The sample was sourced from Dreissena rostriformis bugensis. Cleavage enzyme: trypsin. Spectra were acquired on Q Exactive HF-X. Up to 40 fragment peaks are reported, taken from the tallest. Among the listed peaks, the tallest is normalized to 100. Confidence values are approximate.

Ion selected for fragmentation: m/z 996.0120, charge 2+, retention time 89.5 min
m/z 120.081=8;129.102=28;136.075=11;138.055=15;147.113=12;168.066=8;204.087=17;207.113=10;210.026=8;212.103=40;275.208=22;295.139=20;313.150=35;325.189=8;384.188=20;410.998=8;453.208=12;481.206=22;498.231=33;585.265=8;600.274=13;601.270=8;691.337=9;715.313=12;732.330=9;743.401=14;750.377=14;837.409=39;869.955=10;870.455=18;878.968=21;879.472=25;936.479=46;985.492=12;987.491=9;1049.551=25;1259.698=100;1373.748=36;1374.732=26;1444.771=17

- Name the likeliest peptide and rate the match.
  1. FSPNTANPIIVSSSWDKK [99%]

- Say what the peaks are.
  F immonium 120.081, y1-H2O 129.102, y1 147.113, a2 207.113, PN internal 212.103, y2 275.208, PNT-H2O internal 295.139, PNT internal 313.150, NPI internal 325.189, PNTA internal 384.188, PNTAN internal 498.231, b6-H2O 600.274, b7 732.330, y6 750.377, y7 837.409, y16-H2O++ 869.955, y16-NH3++ 870.455, y16++ 878.968, y16++ iso1 879.472, y8 936.479, y11 1259.698, y12 1373.748, y13 1444.771

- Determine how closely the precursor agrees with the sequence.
  The computed m/z is 996.0153; the error is therefore -3.3 ppm.

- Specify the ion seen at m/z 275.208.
  At m/z 275.208 the ion is y2, which denotes the last 2 residues (KK), charge 1+.